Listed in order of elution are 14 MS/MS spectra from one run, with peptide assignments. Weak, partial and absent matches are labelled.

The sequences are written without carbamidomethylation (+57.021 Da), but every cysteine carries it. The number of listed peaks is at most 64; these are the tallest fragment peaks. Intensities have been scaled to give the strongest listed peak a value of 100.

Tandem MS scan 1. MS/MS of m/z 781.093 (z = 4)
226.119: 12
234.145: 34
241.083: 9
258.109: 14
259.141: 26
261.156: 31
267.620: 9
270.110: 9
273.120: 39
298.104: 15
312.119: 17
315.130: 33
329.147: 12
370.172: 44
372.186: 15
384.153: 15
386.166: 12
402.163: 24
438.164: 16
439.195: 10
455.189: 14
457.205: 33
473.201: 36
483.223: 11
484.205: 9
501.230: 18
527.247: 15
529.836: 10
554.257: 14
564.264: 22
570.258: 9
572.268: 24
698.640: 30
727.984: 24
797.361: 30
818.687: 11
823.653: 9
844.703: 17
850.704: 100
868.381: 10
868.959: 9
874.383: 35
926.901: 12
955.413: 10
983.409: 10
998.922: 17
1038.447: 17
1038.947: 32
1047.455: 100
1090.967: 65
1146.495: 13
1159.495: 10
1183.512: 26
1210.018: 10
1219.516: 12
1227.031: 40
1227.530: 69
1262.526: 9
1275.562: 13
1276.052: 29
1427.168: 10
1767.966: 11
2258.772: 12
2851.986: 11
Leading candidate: VSGQEAPSGQSPSGSGDQERESERDSGGESK
Chance of being right: 90%
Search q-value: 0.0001
Ions assigned: b3-18 (226.119) | y2 (234.145) | internal QE (258.109) | internal SGQ (273.120) | internal GQE (315.130) | internal QEA (329.147) | internal PSGQ (370.172) | b4 (372.186) | internal GQEA (386.166) | internal SGQE (402.163) | internal PSGQS (457.205) | b5-18 (483.223) | b5-17 (484.205) | b5 (501.230) | b6-18 (554.257) | y6 (564.264) | y15^3 (570.258) | b6 (572.268) | y20^3 (698.640) | y14^2 (797.361) | y25^3 (850.704) | y26^3 (874.383) | y17^2 (926.901) | y18^2 (955.413) | y19^2 (998.922) | y20-18^2 (1038.447) | y20-17^2 (1038.947) | y20^2 (1047.455) | y21^2 (1090.967) | y22-17^2 (1146.495) | y23^2 (1183.512) | y24^2 (1227.031) | y24^2 13C (1227.530) | y25^2 (1275.562) | y25^2 13C (1276.052)

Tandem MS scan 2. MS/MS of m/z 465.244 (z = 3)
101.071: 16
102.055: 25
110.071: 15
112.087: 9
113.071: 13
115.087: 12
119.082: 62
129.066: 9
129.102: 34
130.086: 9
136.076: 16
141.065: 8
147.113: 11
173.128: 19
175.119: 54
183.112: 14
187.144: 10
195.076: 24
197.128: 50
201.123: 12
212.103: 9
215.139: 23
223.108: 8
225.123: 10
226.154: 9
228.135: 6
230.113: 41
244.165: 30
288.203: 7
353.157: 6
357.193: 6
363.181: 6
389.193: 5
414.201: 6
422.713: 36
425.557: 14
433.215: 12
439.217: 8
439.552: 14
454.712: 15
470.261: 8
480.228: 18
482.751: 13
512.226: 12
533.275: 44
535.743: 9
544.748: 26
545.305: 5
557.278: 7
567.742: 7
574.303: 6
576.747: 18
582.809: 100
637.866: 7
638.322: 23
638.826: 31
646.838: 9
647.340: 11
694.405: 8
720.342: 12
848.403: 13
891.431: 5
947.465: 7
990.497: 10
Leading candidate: TQVTVQYRQDR
Chance of being right: 99%
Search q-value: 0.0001
Ions assigned: immonium Q (101.071) | immonium R-17 (112.087) | immonium Y (136.076) | y1 (175.119) | b2-18 (212.103) | b2 (230.113) | y6^2 (433.215) | y7^2 (482.751) | y8^2 (533.275) | y4-17 (557.278) | y4 (574.303) | y9^2 (582.809) | y10-17^2 (638.322) | y10-17^2 13C (638.826) | y10^2 (646.838) | y10^2 13C (647.340) | y5-17 (720.342) | y6-17 (848.403) | y7-17 (947.465)

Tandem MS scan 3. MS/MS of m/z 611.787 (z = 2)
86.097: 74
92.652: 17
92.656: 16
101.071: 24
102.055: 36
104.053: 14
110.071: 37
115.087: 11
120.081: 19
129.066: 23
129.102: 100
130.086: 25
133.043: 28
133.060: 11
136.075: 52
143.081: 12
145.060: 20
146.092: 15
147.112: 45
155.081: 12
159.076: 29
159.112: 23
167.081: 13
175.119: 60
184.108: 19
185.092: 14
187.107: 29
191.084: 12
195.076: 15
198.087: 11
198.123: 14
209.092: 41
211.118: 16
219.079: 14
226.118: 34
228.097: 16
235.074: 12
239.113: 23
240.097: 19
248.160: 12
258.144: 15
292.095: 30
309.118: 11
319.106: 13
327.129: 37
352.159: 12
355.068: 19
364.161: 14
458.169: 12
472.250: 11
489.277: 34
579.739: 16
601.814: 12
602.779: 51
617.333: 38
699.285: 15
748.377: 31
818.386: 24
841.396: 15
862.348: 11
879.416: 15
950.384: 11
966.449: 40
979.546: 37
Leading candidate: QQSMMQSQVR
Chance of being right: 99%
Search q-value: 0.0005
Ions assigned: a1 (101.071) | immonium M (104.053) | y1 (175.119) | b2-18 (239.113) | b2-17 (240.097) | b3-17 (327.129) | b4-17 (458.169) | y4-17 (472.250) | y4 (489.277) | prec-18^2 (602.779) | y5 (617.333) | y6 (748.377) | y7 (879.416) | y8 (966.449)

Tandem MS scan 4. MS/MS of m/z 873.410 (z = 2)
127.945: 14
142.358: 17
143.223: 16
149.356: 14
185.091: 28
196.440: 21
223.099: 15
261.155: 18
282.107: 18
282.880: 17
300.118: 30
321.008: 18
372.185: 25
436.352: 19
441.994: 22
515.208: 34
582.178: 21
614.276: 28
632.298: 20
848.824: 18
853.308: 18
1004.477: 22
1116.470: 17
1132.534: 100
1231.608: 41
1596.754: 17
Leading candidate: DPSSQVGACIVNQENK
Chance of being right: 90%
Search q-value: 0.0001
Ions assigned: a2 (185.091) | y2 (261.155) | b3-18 (282.107) | b3 (300.118) | y3-18 (372.185) | b5 (515.208) | b6 (614.276) | y5 (632.298) | y8 (1004.477) | y10 (1132.534) | y11 (1231.608)

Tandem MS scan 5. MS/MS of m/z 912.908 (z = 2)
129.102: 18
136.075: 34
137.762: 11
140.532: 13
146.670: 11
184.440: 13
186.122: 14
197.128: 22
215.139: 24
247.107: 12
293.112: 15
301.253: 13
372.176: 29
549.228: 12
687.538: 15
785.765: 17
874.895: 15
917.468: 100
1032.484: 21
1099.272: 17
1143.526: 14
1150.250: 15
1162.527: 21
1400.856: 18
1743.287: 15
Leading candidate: ELEYEEDPGSLSETAR
Chance of being right: 60%
Ions assigned: immonium Y (136.075) | a2 (215.139) | internal EY (293.112) | b3 (372.176) | y9 (917.468) | y10 (1032.484) | y11-18 (1143.526)

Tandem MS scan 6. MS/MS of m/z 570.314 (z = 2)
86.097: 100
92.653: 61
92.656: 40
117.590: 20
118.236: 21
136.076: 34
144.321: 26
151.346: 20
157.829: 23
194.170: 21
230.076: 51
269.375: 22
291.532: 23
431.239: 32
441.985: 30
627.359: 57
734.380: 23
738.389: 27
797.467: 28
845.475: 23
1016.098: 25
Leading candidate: NDIGLPVHFK
Chance of being right: 90%
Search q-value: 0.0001
Ions assigned: immonium L/I (86.097) | b2 (230.076) | y3 (431.239) | y5 (627.359) | y7 (797.467)

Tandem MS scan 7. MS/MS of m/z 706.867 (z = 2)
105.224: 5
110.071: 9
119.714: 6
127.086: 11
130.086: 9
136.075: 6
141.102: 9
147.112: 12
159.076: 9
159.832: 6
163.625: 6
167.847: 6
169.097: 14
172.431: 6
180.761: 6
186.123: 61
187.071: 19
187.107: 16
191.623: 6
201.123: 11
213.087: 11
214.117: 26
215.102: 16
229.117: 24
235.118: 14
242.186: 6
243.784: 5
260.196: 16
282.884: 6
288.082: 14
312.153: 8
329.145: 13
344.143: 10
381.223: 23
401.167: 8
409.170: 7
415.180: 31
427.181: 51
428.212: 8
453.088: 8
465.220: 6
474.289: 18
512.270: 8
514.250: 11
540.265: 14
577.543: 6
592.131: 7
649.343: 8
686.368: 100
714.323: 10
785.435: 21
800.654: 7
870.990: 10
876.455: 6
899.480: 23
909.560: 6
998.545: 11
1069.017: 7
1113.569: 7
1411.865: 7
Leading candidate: ADIDVNVPDVDIK
Chance of being right: 99%
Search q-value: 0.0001
Ions assigned: y1-17 (130.086) | y1 (147.112) | a2 (159.076) | b2 (187.071) | y2-18 (242.186) | y2 (260.196) | internal VPD (312.153) | internal DVN (329.145) | internal DID (344.143) | b4 (415.180) | internal PDVD (427.181) | internal DVNV (428.212) | y4 (474.289) | b5 (514.250) | internal PDVDI (540.265) | y6 (686.368) | y7 (785.435) | y8 (899.480) | y9 (998.545) | y10 (1113.569)

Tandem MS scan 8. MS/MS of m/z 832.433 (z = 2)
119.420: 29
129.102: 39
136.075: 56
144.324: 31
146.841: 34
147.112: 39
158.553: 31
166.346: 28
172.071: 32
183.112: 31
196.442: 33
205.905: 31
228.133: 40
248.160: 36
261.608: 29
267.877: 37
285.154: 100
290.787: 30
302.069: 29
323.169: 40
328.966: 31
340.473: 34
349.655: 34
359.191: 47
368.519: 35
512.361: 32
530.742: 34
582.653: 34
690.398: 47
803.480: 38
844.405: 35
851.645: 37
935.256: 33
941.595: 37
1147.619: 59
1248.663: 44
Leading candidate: INGMTTENLSLLETK
Chance of being right: 99%
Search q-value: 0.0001
Ions assigned: y1-18 (129.102) | y1 (147.112) | b2 (228.133) | y2 (248.160) | b3 (285.154) | y3-18 (359.191) | y6 (690.398) | y7 (803.480) | y10 (1147.619) | y11 (1248.663)

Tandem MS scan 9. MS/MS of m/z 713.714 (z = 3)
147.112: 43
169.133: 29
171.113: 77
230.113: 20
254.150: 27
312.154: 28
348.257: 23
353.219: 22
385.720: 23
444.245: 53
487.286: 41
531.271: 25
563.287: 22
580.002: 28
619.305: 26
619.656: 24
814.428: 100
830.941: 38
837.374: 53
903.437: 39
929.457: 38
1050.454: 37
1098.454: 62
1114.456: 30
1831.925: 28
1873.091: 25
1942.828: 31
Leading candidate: AVASLNTPLFPVDPSVSPAEK
Chance of being right: 90%
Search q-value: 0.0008
Ions assigned: y1 (147.112) | b2 (171.113) | internal PVD (312.154) | y4 (444.245) | y5 (531.271) | y11^2 (563.287) | y8 (814.428) | y9 (929.457)

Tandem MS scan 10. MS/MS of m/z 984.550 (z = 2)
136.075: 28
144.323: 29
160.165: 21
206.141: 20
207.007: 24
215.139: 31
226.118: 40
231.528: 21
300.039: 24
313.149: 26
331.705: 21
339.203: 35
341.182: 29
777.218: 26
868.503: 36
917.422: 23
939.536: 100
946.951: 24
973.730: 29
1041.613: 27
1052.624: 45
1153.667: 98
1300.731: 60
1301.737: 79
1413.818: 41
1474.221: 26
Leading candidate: EISPQLFTIATLTGHAIR
Chance of being right: 90%
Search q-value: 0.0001
Ions assigned: a2 (215.139) | internal PQ (226.118) | internal SPQ (313.149) | internal PQL (339.203) | y8 (868.503) | y9 (939.536) | y10 (1052.624) | y11 (1153.667) | y12 (1300.731) | y12 13C (1301.737) | y13 (1413.818)

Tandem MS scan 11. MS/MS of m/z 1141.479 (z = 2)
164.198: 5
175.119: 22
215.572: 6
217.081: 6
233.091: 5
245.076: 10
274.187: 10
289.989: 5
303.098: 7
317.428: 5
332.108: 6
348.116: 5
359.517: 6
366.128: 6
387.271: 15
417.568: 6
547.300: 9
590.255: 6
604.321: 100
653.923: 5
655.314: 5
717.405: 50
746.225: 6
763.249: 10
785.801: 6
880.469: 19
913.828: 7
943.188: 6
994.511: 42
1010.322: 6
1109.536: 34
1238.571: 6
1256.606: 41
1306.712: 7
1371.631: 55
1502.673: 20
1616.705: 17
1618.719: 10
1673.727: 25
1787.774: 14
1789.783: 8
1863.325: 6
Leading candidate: YSDENGNMDFDNYIGCLVR
Chance of being right: 99%
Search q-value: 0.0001
Ions assigned: y1 (175.119) | internal DE-28 (217.081) | b2-18 (233.091) | internal DE (245.076) | y2 (274.187) | internal SDE (332.108) | b3-18 (348.116) | b3 (366.128) | y3 (387.271) | y4 (547.300) | y5 (604.321) | y6 (717.405) | b7-17 (763.249) | y7 (880.469) | y8 (994.511) | y9 (1109.536) | y10 (1256.606) | y11 (1371.631) | y12 (1502.673) | y13 (1616.705) | y14 (1673.727) | y15 (1787.774)

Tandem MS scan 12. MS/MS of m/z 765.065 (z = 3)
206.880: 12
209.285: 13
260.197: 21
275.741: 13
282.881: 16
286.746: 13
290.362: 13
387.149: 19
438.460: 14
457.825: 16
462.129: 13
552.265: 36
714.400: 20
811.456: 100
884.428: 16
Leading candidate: GDVDVSAPTIEGDIIPPELDIK
Chance of being right: 60%
Ions assigned: y2 (260.197) | b4 (387.149) | internal PPELD (552.265) | y6 (714.400) | y7 (811.456)

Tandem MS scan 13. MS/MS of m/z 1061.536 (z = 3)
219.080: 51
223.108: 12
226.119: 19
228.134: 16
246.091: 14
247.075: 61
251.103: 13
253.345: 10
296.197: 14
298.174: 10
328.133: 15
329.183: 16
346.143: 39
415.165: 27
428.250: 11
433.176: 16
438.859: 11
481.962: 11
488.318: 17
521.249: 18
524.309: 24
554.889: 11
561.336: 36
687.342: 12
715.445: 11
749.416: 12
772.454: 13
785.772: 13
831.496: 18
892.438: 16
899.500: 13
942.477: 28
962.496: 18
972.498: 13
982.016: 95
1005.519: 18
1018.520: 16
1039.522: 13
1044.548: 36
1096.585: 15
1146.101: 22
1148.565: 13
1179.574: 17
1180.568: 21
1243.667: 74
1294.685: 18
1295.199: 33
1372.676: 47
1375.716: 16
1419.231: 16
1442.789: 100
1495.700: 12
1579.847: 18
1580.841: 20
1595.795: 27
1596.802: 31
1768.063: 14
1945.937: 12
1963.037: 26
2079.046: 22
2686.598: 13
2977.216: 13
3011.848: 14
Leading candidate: DMVSYTPVVLDPNTAHPNLILSEDLSSVR
Chance of being right: 90%
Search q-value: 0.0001
Ions assigned: a2 (219.080) | internal SY-28 (223.108) | internal NL (228.134) | b2 (247.075) | internal SY (251.103) | internal PVV (296.197) | internal TPV (298.174) | b3-18 (328.133) | b3 (346.143) | b4-18 (415.165) | b4 (433.176) | internal PNTAH (521.249) | internal PVVLD (524.309) | y5 (561.336) | y8 (892.438) | y18^2 (982.016) | y9 (1005.519) | y19^2 (1039.522) | b21^2 (1146.101) | y23^2 (1243.667) | y25^2 (1375.716) | y26^2 (1419.231) | y13 (1442.789) | y14 (1579.847) | y14 13C (1580.841) | y18 (1963.037)

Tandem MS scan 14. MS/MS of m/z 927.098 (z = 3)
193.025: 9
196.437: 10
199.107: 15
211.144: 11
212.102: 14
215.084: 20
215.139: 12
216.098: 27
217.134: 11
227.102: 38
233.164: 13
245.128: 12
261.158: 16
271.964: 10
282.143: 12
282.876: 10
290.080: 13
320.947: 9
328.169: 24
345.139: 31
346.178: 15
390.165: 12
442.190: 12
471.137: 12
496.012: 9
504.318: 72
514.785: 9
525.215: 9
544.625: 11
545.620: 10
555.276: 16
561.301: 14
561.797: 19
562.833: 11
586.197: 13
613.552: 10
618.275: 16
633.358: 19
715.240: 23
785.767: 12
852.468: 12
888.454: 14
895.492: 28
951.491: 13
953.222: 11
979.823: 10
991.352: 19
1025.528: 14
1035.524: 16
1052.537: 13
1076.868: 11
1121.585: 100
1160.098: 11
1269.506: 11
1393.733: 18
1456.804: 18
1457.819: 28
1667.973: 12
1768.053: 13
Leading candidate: SQEPLPEDDEEFELPEYVEPFLK
Chance of being right: 90%
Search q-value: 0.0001
Ions assigned: b2 (216.098) | b3 (345.139) | internal PEY (390.165) | b4 (442.190) | y4 (504.318) | b5 (555.276) | y9^2 (561.301) | internal PEDDE (586.197) | internal PEYVE (618.275) | y5 (633.358) | internal PEDDEE (715.240) | y7 (895.492) | y9 (1121.585) | b11 (1269.506)

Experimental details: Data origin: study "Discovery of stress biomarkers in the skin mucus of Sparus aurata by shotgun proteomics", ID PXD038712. The sample analysed here came from Sparus aurata. Proteolysis was carried out with trypsin. MS used: Q Exactive.